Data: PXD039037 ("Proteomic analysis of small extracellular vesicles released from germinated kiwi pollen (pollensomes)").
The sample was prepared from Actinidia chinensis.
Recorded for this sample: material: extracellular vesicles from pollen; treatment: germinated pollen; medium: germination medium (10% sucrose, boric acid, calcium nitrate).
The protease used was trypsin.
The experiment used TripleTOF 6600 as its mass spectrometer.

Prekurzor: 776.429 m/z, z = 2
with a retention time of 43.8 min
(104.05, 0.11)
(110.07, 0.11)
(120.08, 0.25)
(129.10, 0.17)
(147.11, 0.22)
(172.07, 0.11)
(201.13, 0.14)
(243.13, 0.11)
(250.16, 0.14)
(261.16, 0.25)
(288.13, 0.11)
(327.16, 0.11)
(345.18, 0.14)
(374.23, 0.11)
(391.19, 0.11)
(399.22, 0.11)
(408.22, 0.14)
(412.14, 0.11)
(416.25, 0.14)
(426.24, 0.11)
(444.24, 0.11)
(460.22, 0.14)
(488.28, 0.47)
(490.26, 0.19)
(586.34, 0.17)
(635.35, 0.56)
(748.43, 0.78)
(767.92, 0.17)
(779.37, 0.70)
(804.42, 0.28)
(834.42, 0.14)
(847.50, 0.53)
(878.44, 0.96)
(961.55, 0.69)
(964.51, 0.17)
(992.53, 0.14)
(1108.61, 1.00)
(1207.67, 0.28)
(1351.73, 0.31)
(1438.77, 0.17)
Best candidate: LSGSVFNVLFNLNK
Chance of being right: 99%
Competing matches: nothing close
Modified residues: none; Chemical formula: C72H114N18O20; Monoisotopic mass: 1550.8457 Da; Explained intensity: 62%; Cleavages seen: 11 of 13; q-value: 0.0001; From protein: Serine/threonine protein phosphatase 2A regulatory subunit B''gamma like (CEY00_Acc25350, A0A2R6PYM0); Location: 466-479; Organism: Actinidia chinensis
Peaks accounted for: 120.08 -> immonium F; 147.11 -> y1; 201.13 -> b2; 261.16 -> y2; 327.16 -> b4-H2O; 345.18 -> b4; 416.25 -> a5; 426.24 -> b5-H2O; 444.24 -> b5; 488.28 -> y4; 635.35 -> y5; 748.43 -> y6; 767.92 -> precursor-NH3++; 804.42 -> b8; 847.50 -> y7; 961.55 -> y8; 1108.61 -> y9; 1207.67 -> y10; 1351.73 -> y12; 1438.77 -> y13